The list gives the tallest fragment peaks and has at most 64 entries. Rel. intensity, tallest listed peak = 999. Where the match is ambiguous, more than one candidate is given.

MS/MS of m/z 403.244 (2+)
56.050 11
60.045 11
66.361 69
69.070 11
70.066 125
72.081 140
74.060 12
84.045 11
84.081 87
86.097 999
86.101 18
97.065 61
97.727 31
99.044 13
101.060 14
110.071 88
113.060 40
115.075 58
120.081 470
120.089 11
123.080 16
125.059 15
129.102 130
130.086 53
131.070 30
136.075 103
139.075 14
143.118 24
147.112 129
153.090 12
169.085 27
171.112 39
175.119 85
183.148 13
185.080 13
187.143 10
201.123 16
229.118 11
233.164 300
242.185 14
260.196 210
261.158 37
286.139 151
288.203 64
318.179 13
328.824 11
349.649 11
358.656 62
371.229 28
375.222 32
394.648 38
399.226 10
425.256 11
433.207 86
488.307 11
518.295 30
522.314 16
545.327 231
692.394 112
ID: IFGLDLK
Estimated probability: 0.70
Other candidates: LFGLDIK (0.30)
The I/L forms fit the peaks equally well.
Labelled peaks (best match):
ion	m/z
Imm-K-NH3	84.081
Imm-L/I	86.097
Imm-F	120.081
y1-H2O	129.102
y1-NH3	130.086
internal-GL-CO	143.118
y1	147.112
internal-GL	171.112
internal-LD-CO	201.123
internal-LD	229.118
a2	233.164
y2-H2O	242.185
y2	260.196
b2	261.158
internal-GLD	286.139
b3	318.179
y3	375.222
internal-FGLD	433.207
y4	488.307
y5	545.327
y6	692.394

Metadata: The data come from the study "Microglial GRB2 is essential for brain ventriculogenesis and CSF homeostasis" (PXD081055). Source species: Mus musculus. Recorded for this sample: material: whole brain; genotype: microglia-specific Grb2 knockout (Cx3cr1-Cre Grb2 fl/fl); health: hydrocephalus. Enzymatic digestion was performed using trypsin. For these measurements the instrument was Q Exactive Plus and fragmentation was done by HCD.